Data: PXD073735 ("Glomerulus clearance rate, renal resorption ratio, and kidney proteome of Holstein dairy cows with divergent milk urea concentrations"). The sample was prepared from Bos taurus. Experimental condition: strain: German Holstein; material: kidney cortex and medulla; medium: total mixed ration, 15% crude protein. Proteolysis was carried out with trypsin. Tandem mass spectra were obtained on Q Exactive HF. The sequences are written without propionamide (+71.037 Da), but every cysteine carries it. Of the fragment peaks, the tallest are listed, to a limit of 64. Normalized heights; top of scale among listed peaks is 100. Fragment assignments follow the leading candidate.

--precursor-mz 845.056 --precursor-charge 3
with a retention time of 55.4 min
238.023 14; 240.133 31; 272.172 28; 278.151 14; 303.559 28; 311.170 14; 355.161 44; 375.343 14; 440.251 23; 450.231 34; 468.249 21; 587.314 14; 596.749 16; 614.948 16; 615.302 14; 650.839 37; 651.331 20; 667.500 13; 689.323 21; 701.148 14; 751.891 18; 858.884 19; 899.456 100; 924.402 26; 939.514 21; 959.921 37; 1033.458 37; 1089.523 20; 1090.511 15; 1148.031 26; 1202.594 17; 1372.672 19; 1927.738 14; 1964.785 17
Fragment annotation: 689.32 y6, 899.46 y8 +PI, 450.23 y8^2+, 858.88 y15^2+, 924.40 y16^2+ +M, 959.92 y17^2+ +A, 1033.46 y18^2+ +F, 240.13 b2 +(pyro)-QK, 355.16 b3 +D, 468.25 b4 +I, 440.25 a4
Peptide candidates:
1) (pyro)-QKDIFAMDDKSENEPIENEAAR: 90%
PTMs: cyclisation to pyroglutamate on the N-terminus
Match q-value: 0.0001
Precursor neutral mass: 2532.146 Da